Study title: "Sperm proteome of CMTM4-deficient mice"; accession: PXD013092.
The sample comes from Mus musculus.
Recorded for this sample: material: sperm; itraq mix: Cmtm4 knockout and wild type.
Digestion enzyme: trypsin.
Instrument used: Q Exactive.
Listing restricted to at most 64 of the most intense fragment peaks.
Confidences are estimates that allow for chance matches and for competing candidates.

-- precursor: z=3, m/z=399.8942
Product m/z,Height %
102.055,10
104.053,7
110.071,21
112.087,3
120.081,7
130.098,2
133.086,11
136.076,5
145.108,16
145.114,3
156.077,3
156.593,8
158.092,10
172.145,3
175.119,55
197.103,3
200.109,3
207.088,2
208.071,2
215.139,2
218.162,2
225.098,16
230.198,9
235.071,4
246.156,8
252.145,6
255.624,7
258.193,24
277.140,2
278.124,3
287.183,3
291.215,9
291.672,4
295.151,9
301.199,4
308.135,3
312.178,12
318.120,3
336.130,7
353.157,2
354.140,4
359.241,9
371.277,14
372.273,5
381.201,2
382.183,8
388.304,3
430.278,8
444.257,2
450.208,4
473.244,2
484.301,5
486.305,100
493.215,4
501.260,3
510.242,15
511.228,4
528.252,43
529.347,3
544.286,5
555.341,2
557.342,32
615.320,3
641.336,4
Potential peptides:
* (+144.10)-LIDALESHR	very high
Molecular formula: C49[13C]3H88N15[15N]O16
Monoisotopic mass: 1196.6635 Da
Cleavages seen: 8 of 8
Source protein: Sulfhydryl oxidase 1 (Qsox1, Q8BND5)
Organism: Mus musculus
Stretches of unproven order: none
Assignments:
Imm-E	102.055
Imm-H	110.071
Imm-R-NH3	112.087
intact tag	145.108
y2²⁺	156.593
y1-NH3	158.092
y1	175.119
internal SH-CO	197.103
y3²⁺	200.109
internal SH-H2O	207.088
internal SH	225.098
a1	230.198
y4-H2O²⁺	255.624
b1	258.193
y2-NH3	295.151
y2	312.178
internal ESH-H2O	336.130
internal ESH	354.140
b2	371.277
y3-H2O	381.201
y3-NH3	382.183
b3	486.305
y4-H2O	510.242
y4-NH3	511.228
y4	528.252
a4	529.347
b4	557.342
y5	641.336